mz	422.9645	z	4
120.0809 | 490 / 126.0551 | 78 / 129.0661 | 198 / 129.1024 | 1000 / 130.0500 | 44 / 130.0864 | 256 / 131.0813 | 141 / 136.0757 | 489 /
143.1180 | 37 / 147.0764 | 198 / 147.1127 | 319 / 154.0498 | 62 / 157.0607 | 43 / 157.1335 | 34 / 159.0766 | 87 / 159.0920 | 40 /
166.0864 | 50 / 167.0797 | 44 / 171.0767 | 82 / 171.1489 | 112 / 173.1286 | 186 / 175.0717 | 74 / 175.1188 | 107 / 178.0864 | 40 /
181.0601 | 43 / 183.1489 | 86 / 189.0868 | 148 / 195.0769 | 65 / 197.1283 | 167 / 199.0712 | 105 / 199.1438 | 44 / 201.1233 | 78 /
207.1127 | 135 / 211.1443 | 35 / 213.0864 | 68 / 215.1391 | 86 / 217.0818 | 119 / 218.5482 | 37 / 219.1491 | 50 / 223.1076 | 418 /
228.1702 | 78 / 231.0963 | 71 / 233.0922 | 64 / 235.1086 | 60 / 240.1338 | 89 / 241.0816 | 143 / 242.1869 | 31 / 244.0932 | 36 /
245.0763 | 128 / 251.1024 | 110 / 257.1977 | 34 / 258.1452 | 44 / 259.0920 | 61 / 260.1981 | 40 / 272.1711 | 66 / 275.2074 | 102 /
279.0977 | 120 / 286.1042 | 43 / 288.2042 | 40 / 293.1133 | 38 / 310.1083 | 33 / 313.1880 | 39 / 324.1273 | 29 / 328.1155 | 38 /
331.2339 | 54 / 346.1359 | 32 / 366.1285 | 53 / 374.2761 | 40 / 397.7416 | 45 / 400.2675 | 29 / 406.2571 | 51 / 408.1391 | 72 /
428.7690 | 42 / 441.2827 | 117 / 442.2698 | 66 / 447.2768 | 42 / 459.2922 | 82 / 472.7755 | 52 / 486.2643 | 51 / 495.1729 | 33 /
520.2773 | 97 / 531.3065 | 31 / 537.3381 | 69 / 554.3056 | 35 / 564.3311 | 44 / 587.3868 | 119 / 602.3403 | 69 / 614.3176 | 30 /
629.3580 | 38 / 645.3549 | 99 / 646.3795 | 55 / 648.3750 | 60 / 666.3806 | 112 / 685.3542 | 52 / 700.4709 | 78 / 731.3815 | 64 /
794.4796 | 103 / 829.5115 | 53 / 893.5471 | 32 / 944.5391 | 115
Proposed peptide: SSEEESFVKEYVKK
Match confidence: high, 99%
Other contenders: n/a
Mods: none; Calculated mass: 1687.8305 Da; Precursor error: -0.9 ppm; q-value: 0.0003
Labelled peaks: {"y1 +K": 147.1127, "y2 +K": 275.2074, "y3 +V": 374.2761, "y4 +Y": 537.3381, "y5 +E": 666.3806, "y6 +K": 794.4796, "y6^2+": 397.7416, "y7 +V": 893.5471, "y7^2+": 447.2768, "y9^2+ +SF": 564.3311, "b2 +SS": 175.0717, "y1-H2O": 129.1024, "y1-NH3": 130.0864, "y2-H2O": 257.1977, "y5-H2O": 648.3750, "b2-H2O": 157.0607, "b3-H2O": 286.1042, "a2": 147.0764, "int VKEY": 520.2773, "immonium F": 120.0809, "immonium Y": 136.0757}

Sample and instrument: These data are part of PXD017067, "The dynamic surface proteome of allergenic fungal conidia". Recorded for this sample: organism: Alternaria alternata; material: resting conidia. The digesting enzyme was trypsin. Instrument = Q Exactive.